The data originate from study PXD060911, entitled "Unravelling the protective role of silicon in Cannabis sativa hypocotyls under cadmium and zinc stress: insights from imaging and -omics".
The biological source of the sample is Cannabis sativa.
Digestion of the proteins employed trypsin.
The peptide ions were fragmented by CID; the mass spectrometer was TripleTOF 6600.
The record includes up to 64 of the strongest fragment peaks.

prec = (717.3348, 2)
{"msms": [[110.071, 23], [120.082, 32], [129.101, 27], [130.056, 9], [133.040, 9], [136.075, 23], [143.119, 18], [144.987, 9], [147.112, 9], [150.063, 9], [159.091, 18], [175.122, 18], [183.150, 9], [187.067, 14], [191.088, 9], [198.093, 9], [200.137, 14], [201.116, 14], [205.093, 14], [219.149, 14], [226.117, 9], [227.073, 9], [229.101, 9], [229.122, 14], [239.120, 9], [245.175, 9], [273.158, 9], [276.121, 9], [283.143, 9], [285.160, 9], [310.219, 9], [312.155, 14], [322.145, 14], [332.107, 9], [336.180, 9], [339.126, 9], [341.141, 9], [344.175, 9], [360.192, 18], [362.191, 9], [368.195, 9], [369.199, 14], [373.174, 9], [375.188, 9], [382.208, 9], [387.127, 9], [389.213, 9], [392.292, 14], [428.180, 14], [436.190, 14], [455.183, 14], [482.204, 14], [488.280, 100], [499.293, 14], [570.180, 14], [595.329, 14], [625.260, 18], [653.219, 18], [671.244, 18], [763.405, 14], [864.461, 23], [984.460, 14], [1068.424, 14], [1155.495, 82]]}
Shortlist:
- (-17.03)-QDLDDTFQPPFK (0.90)
PTMs: cyclisation to pyroglutamate on the N-terminus; Chemical formula: C66H92N14O22; Precursor mass error: +2.8 ppm; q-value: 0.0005; Neutral mass: 1432.655 Da
Fragment assignments: 120.082 immonium F; 129.101 y1-H2O; 147.112 y1; 312.155 a3; 322.145 b3-H2O; 332.107 internal DDT; 382.208 y6^2; 455.183 b4; 488.280 y4; 671.244 b6; 763.405 y6; 864.461 y7